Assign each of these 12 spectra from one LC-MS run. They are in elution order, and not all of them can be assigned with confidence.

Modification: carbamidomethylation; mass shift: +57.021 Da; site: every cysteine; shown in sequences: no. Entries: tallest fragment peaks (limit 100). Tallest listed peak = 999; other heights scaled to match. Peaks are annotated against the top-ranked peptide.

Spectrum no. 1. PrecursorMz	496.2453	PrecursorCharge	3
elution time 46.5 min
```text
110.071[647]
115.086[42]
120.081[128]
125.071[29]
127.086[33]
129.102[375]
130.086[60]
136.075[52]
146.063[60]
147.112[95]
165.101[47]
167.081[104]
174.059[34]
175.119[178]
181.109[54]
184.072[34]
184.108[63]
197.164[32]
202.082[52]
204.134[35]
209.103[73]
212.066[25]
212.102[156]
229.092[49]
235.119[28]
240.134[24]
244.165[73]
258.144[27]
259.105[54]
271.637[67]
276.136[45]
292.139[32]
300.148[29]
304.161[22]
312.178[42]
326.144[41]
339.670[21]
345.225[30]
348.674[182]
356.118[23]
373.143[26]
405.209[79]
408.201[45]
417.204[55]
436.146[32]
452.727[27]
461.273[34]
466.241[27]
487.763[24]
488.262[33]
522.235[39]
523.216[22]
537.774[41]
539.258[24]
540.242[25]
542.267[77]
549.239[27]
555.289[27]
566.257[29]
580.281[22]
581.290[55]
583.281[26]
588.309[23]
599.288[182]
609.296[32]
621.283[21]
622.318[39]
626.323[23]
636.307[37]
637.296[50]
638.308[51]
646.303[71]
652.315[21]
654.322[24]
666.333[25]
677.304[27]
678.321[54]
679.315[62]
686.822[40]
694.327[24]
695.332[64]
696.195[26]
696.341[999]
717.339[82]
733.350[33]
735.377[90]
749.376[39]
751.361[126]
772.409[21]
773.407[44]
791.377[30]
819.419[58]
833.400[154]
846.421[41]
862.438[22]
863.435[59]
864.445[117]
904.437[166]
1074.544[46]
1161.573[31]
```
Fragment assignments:
175.119: y1+ +R
304.161: y2+ +E
405.209: y3+ +T
542.267: y4+ +H
271.637: y4++
599.288: y5+ +G
300.148: y5++
696.341: y6+ +P
348.674: y6++
833.400: y7+ +H
417.204: y7++
904.437: y8+ +A
452.727: y8++
1074.544: y10+ +GI
537.774: y10++
1161.573: y11+ +S
581.290: y11++
638.308: y12++ +N
695.332: y13++ +N
212.102: b2+ +PN
326.144: b3+ +N
583.281: b6+ +SGI
654.322: b7+ +A
791.377: b8+ +H
679.315: y6-NH3+
339.670: y6-H2O++
408.201: y7-H2O++
686.822: y13-NH3++
566.257: b6-NH3+
636.307: b7-H2O+
637.296: b7-NH3+
184.108: a2+
555.289: a6+
626.323: a7+
181.109: internal-AH-CO
184.072: internal-NS-H2O
202.082: internal-NS
209.103: internal-AH
229.092: internal-NN
235.119: internal-HP
240.134: internal-SGI-H2O
258.144: internal-SGI
259.105: internal-NSG
292.139: internal-HPG
373.143: internal-NNSG
110.071: imm. H
Assignment: PNNSGIAHPGHTER
Chance of being right: 0.99
Chemical formula: C61H95N23O21
Error: +4.6 ppm

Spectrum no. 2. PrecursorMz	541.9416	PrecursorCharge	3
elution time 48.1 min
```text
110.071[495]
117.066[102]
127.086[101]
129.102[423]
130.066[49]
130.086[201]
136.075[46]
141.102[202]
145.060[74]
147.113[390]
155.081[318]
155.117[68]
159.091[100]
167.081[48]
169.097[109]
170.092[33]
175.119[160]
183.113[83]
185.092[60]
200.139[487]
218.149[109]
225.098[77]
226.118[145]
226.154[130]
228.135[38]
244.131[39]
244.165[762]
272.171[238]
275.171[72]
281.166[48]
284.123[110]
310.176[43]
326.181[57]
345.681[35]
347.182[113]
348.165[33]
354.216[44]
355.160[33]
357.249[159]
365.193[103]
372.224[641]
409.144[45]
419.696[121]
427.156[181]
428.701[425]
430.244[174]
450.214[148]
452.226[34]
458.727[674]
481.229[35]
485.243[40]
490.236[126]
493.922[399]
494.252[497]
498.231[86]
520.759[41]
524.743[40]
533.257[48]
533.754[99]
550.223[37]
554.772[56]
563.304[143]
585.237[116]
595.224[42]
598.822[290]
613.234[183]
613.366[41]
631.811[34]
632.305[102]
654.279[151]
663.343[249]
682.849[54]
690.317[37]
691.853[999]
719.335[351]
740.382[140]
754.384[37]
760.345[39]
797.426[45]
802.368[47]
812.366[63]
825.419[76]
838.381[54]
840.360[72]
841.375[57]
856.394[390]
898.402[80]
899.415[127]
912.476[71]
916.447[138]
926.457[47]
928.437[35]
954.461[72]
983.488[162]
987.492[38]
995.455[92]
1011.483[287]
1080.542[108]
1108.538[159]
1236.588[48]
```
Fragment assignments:
147.113: y1+ +K
218.149: y2+ +A
275.171: y3+ +G
372.224: y4+ +P
613.366: y7+ +AGL
912.476: y10+ +P[Oxidation]GE
563.304: y12++ +GR
598.822: y13++ +A
663.343: y14++ +E
691.853: y15++ +G
740.382: y16++ +P
493.922: y16+++
145.060: b2+ +GS
129.102: y1-H2O+
130.086: y1-NH3+
200.139: y2-H2O+
354.216: y4-H2O+
682.849: y15-H2O++
117.066: a2+
226.118: internal-PGA
284.123: internal-PGE
355.160: internal-PGEA
494.252: y16+++ isotope
Assignment: GSPGEAGRP[Oxidation]GEAGLPGAK
Chance of being right: 0.50

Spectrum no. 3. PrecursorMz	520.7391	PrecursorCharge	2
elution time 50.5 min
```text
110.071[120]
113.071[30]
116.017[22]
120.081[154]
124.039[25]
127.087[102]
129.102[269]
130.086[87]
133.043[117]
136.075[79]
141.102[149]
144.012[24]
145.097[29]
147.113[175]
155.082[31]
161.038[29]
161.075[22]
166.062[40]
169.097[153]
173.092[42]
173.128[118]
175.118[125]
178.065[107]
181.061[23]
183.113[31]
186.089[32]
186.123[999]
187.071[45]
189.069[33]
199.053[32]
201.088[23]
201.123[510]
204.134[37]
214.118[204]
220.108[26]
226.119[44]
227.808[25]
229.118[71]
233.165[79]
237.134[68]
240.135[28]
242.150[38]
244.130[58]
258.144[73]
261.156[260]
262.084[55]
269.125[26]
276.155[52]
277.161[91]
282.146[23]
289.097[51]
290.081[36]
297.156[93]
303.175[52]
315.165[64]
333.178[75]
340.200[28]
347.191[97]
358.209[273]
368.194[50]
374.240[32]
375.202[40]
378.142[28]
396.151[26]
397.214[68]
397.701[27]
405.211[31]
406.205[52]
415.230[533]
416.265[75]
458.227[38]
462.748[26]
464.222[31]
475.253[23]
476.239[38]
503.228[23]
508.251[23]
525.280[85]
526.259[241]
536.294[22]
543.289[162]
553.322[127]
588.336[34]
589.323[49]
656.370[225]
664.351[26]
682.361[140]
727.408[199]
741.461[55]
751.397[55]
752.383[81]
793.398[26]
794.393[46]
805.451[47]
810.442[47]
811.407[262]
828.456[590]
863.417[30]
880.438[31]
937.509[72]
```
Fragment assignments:
147.113: y1+ +K
276.155: y2+ +E
347.191: y3+ +A
476.239: y4+ +Q[Deamidated]
589.323: y5+ +L
752.383: y6+ +Y
880.438: y7+ +Q
289.097: b2+ +CQ
129.102: y1-H2O+
130.086: y1-NH3+
258.144: y2-H2O+
458.227: y4-H2O+
863.417: y7-NH3+
133.043: a1+
136.075: imm. Y
Assignment: CQYLQ[Deamidated]AEK
Chance of being right: 0.65
Competing matches: CQ[Deamidated]YLQAEK (0.20)
Localization is not certain.

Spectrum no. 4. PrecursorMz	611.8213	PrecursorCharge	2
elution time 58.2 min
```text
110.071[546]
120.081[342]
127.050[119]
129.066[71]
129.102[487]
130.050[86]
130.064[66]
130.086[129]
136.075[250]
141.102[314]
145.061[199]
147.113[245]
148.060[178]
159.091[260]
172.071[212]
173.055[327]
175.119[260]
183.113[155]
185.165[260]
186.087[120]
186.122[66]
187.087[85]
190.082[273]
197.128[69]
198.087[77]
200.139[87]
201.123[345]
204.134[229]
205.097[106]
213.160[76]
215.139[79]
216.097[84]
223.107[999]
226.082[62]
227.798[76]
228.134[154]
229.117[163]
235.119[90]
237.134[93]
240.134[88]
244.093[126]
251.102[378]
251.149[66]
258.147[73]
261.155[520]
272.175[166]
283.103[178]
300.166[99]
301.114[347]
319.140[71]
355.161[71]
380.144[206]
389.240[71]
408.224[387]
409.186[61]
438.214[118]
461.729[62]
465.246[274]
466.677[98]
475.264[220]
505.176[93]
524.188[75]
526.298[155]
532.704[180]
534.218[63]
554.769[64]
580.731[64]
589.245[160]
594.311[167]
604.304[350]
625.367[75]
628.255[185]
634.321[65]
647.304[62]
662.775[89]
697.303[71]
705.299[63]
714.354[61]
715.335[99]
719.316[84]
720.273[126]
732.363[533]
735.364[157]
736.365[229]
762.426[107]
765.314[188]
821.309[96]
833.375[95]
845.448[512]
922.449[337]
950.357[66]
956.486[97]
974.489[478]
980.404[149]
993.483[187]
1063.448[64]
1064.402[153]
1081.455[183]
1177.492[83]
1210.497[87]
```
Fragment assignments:
147.113: y1+ +K
389.240: y3+ +LE
526.298: y4+ +H
625.367: y5+ +V
762.426: y6+ +H
922.449: y7+ +C
461.729: y7++
554.769: y8++ +W
300.166: b2+ +LW
833.375: b6+
129.102: y1-H2O+
130.086: y1-NH3+
258.147: y2-H2O+
272.175: a2+
110.071: imm. H
159.091: imm. W
Assignment: LWCHVHLEK at M+1
Chance of being right: 0.90
Chemical formula: C56H84N16O13S

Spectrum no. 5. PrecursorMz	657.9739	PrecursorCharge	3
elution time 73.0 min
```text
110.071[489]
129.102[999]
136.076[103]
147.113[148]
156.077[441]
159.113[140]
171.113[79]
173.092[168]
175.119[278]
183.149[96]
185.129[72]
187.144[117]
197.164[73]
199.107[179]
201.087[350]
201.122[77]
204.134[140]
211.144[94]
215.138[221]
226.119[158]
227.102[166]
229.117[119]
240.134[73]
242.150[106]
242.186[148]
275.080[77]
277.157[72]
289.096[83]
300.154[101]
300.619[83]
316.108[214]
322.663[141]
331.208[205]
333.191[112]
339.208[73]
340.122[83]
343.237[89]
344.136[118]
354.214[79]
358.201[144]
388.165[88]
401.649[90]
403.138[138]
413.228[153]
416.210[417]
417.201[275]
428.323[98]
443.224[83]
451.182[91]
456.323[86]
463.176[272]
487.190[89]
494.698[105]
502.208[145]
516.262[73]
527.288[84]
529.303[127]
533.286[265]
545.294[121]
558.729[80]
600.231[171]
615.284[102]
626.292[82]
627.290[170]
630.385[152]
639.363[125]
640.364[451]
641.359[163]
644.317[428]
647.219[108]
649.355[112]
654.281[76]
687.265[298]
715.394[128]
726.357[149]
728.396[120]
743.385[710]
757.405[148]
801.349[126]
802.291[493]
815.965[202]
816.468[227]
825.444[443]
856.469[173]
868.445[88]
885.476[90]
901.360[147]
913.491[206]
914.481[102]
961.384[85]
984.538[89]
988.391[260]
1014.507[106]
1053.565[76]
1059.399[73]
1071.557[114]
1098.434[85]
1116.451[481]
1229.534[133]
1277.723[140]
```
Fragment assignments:
156.077: y1+ +H
316.108: y2+ +C
463.176: y3+ +F
600.231: y4+ +H
300.619: y4++
687.265: y5+ +S
344.136: y5++
802.291: y6+ +D
401.649: y6++
901.360: y7+ +V
451.182: y7++
988.391: y8+ +S
494.698: y8++
1116.451: y10+ +GA
558.729: y10++
1229.534: y11+ +I
242.186: b2+ +KL
516.262: b4+ +NC
644.317: b5+ +Q
322.663: b5++
743.385: b6+ +V
856.469: b7+ +I
913.491: b8+ +G
1071.557: b10+ +AS
1098.434: y10-H2O+
627.290: b5-NH3+
726.357: b6-NH3+
715.394: a6+
242.150: internal-IGA
340.122: internal-DSH
388.165: internal-LNC
403.138: internal-NCQ
487.190: internal-DSHF
502.208: internal-NCQV
110.071: imm. H
Assignment: KLNCQVIGASVDSHFCH
Chance of being right: 0.99
Chemical formula: C83H130N26O26S2
Error: -4.7 ppm

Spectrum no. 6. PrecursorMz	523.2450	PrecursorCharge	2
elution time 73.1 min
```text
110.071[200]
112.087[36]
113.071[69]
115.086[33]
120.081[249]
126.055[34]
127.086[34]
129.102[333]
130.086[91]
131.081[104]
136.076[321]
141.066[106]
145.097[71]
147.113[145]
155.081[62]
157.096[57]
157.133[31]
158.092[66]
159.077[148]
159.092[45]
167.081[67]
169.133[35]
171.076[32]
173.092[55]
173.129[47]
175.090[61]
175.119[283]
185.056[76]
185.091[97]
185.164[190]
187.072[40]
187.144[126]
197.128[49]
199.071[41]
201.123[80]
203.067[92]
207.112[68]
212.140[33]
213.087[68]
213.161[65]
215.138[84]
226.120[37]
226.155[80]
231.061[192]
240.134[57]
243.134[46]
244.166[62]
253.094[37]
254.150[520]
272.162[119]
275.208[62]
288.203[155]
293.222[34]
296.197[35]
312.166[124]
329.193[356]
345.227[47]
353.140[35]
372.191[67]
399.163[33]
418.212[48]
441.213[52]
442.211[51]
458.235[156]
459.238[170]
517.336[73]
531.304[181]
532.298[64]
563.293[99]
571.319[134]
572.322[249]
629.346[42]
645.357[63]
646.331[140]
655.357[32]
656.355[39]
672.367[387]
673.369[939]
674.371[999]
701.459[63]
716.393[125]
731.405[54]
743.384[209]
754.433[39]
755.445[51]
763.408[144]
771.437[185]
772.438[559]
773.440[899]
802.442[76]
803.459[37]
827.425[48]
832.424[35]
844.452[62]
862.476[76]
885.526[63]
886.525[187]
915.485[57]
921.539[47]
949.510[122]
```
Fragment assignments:
175.119: y1+ +R
345.227: y3+ +VA
531.304: y4+ +W
646.331: y5+ +D
743.384: y6+ +P
231.061: b2+ +DD
158.092: y1-NH3+
203.067: a2+
112.087: imm. R-NH3
159.092: imm. W
Assignment: DDAPDWVAR at M+1
Chance of being right: 0.90
Chemical formula: C45H65N13O16

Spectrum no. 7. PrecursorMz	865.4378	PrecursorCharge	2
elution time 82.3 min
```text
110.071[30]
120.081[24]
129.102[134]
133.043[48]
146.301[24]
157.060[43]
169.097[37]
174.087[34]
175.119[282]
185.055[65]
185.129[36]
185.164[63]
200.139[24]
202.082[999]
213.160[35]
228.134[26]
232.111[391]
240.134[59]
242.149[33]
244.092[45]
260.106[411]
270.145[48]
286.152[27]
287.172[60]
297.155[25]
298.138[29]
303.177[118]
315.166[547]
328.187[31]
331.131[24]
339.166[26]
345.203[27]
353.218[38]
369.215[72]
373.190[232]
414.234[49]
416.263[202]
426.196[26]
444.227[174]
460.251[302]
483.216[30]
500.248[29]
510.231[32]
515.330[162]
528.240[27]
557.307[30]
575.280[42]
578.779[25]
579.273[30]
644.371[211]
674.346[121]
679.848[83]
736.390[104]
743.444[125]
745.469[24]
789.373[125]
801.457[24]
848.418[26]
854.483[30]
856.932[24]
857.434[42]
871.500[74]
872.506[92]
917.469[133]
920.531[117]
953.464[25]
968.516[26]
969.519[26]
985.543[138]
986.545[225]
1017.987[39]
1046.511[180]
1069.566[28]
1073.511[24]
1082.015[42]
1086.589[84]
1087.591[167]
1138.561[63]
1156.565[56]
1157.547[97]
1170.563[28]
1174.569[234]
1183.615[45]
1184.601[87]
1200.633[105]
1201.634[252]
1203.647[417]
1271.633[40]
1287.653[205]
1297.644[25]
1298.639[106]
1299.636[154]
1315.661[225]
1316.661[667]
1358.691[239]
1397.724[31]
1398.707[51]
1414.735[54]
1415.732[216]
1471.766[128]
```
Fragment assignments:
175.119: y1+ +R
303.177: y2+ +Q
416.263: y3+ +L
515.330: y4+ +V
644.371: y5+ +E
743.444: y6+ +V
871.500: y7+ +Q
985.543: y8+ +N
1086.589: y9+ +T
202.082: b2+ +SN
315.166: b3+ +L
414.234: b4+ +V
286.152: y2-NH3+
968.516: y8-NH3+
1069.566: y9-NH3+
1183.615: y10-H2O+
1184.601: y10-NH3+
1298.639: y11-H2O+
185.055: b2-NH3+
297.155: b3-H2O+
298.138: b3-NH3+
174.087: a2+
287.172: a3+
856.932: prec-NH3++
185.164: internal-LV-CO
200.139: internal-NL-CO
213.160: internal-LV
228.134: internal-NL
242.149: internal-LQ
328.187: internal-LVD
857.434: prec-NH3++ isotope
969.519: y8-NH3+ isotope
1299.636: y11-H2O+ isotope
Assignment: SNLVDN[Deamidated]TNQVEVLQR
Chance of being right: 0.85
Competing matches: SNLVDNTNQVEVLQR at M+1 (0.10)
Chemical formula: C71H120N22O28
Error: -1.8 ppm

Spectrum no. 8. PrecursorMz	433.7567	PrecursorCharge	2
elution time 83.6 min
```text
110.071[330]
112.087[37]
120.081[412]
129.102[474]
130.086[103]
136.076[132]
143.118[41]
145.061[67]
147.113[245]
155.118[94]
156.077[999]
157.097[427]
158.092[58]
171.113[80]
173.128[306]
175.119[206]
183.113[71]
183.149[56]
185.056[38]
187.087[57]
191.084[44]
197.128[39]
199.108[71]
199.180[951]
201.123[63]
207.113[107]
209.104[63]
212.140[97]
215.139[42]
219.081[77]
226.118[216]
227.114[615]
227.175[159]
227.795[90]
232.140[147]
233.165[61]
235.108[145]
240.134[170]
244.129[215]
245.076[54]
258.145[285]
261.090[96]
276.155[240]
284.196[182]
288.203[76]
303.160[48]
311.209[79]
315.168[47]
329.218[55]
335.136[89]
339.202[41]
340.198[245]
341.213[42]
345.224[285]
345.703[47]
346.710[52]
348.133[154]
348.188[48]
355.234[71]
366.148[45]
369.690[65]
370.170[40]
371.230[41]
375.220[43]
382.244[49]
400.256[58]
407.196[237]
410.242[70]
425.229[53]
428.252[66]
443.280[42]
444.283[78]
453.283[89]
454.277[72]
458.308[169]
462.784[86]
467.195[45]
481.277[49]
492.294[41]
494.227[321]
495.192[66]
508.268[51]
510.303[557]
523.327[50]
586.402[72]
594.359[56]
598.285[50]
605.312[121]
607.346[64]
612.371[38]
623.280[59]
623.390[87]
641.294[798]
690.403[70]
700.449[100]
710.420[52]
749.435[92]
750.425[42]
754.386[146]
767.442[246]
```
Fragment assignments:
156.077: y1+ +H
227.114: y2+ +A
340.198: y3+ +L
453.283: y4+ +L
510.303: y5+ +G
623.390: y6+ +L
710.420: y7+ +S
767.442: y8+ +G
157.097: b2+ +VG
244.129: b3+ +S
209.104: y2-H2O+
346.710: y7-H2O++
749.435: y8-H2O+
375.220: y8-H2O++
226.118: b3-H2O+
339.202: b4-H2O+
129.102: a2+
240.134: internal-GSL-H2O
258.145: internal-GSL
284.196: internal-LGL
315.168: internal-GSLG
355.234: internal-GLLA
371.230: internal-SLGL
110.071: imm. H
Assignment: VGSLGLLAH
Chance of being right: 0.99
Chemical formula: C39H67N11O11
Error: -3.8 ppm

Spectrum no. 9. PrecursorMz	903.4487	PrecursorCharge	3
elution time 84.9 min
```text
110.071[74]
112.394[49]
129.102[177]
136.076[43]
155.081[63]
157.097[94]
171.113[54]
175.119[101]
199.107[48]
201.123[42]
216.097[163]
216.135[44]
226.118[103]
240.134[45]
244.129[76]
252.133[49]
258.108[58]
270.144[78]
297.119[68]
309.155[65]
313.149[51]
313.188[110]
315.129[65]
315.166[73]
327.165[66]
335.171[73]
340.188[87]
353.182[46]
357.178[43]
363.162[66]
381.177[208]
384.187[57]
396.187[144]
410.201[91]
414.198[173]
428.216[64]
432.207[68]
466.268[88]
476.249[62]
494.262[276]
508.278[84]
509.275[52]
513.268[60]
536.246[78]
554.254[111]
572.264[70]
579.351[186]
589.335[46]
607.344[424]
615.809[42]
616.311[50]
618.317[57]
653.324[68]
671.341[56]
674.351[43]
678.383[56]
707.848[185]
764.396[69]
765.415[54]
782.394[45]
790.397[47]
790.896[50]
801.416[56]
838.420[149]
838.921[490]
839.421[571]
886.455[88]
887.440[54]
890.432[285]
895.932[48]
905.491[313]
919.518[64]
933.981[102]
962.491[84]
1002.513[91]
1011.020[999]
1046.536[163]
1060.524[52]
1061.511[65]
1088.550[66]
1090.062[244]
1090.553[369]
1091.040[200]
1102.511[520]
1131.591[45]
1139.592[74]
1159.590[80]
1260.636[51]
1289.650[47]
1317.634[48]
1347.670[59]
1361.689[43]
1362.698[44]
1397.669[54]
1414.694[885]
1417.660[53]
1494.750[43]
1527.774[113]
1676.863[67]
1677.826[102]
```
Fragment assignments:
175.119: y1+ +R
801.416: y7+
1060.524: y9+ +CV
1159.590: y10+ +V
838.420: y15++
1091.040: y20++
199.107: b2+ +TP
327.165: b3+ +Q
428.216: b4+ +T
886.455: y16-NH3++
1046.536: y19-H2O++
1131.591: y21-H2O++
309.155: b3-H2O+
410.201: b4-H2O+
509.275: b5-H2O+
895.932: b17-NH3++
171.113: a2+
110.071: imm. H
136.076: imm. Y
838.921: y15++ isotope
839.421: y15++ 2nd isotope
Assignment: TPQTVAGYTIPPGHQVCVSPTVNQR at M+1
Chance of being right: 0.55
Competing matches: TPQTVAGYTIPPGHQ[Deamidated]VCVSPTVNQR (0.25)
The extra dalton could be deamidation or an isotope peak.

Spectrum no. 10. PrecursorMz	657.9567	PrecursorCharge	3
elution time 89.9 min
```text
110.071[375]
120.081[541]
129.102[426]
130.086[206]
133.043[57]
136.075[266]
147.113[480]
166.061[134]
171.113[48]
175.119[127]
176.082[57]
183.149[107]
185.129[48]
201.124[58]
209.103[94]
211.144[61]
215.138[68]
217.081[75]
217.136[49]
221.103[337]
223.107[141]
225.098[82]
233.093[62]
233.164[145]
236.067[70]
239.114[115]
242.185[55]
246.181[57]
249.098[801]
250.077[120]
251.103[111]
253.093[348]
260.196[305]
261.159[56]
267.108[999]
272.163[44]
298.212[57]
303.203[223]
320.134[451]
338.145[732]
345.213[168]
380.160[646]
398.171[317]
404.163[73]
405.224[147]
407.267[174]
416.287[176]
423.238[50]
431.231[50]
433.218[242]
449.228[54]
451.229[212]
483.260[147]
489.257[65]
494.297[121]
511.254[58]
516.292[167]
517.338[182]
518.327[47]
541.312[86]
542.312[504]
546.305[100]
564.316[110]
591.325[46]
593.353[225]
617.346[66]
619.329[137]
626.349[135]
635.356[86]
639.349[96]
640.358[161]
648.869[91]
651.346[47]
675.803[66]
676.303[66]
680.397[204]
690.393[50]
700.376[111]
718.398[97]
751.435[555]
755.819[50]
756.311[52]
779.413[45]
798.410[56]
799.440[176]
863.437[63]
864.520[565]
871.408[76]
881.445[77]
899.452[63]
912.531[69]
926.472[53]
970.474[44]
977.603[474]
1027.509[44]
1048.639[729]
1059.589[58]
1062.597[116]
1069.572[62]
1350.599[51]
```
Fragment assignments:
175.119: y1+ +R
516.292: y4+ +PPF
1350.599: y10+
675.803: y10++
755.819: y11++ +C
251.103: b2+ +SY
233.093: b2-H2O+
223.107: a2+
110.071: imm. H
120.081: imm. F
133.043: imm. C(cam)
136.075: imm. Y
676.303: y10++ isotope
Assignment: SYPLCPYCYNHPPFR at M+1
Chance of being right: 0.35

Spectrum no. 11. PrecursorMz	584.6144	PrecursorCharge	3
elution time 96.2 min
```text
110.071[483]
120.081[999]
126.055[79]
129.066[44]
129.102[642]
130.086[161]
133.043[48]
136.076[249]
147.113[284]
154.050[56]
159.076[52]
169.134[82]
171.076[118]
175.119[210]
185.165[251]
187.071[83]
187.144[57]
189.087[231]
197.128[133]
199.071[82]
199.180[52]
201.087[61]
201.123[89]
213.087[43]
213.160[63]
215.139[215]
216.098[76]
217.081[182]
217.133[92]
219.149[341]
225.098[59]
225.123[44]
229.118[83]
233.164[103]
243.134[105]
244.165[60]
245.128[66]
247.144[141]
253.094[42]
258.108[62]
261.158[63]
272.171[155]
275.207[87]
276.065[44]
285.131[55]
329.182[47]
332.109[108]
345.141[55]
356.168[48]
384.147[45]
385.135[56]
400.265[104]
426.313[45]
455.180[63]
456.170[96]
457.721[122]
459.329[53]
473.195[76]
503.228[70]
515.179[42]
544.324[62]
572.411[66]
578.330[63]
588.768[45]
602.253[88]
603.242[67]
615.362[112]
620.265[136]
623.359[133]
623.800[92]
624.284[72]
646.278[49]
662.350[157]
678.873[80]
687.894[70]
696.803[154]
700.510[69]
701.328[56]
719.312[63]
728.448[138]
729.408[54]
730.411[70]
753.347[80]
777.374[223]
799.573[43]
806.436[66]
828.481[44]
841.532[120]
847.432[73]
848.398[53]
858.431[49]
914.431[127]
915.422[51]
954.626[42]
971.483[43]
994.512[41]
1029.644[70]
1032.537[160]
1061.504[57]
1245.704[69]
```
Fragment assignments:
147.113: y1+ +K
578.330: y5+
806.436: y7+ +DL
1032.537: y9+ +PE
217.081: b2+ +SE
332.109: b3+ +D
719.312: b6+ +CKV
129.102: y1-H2O+
130.086: y1-NH3+
199.071: b2-H2O+
189.087: a2+
503.228: internal-DCKV
120.081: imm. F
133.043: imm. C(cam)
Assignment: SEDCKVPEDLFNGLK at M+1
Chance of being right: 0.80

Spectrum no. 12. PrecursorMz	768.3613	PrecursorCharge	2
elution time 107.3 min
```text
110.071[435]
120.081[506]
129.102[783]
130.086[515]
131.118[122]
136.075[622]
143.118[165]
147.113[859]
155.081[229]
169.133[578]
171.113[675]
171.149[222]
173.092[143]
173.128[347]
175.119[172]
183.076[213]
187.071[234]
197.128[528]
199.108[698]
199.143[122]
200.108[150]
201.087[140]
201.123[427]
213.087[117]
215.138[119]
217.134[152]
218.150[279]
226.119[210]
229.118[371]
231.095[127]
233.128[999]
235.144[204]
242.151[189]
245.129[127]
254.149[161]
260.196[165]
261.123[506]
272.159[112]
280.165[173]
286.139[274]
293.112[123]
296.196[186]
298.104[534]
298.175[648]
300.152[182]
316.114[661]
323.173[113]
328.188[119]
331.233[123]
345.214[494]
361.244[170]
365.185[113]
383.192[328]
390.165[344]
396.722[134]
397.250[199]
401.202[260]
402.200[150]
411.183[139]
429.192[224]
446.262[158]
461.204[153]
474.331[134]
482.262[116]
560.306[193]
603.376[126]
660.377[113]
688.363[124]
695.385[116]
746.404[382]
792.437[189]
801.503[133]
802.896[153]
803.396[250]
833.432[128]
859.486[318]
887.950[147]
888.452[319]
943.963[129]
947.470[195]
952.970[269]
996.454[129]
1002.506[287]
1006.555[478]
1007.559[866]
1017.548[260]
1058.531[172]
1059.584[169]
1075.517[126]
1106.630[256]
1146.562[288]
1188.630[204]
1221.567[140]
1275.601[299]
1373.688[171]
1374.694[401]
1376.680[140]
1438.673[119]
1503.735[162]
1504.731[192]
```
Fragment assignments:
147.113: y1+ +K
260.196: y2+ +I
361.244: y3+ +T
474.331: y4+ +L
603.376: y5+ +E
833.432: y7+ +DD
947.470: y8+ +N
1075.517: y9+ +Q
1146.562: y10+ +A
1275.601: y11+ +E
1438.673: y12+ +Y
261.123: b2+ +PY
390.165: b3+ +E
461.204: b4+ +A
129.102: y1-H2O+
130.086: y1-NH3+
233.128: a2+
136.075: imm. Y
Assignment: PYEAQNDDELTIK
Chance of being right: 0.99
Chemical formula: C66H102N16O26
Error: -4.6 ppm

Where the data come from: Organism of origin: Mus musculus. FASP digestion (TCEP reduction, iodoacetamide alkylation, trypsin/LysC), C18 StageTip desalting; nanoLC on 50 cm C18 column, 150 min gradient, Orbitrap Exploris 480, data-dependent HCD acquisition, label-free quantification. The protease used was trypsin. Instrument: Orbitrap Exploris 480 (fragmentation by HCD).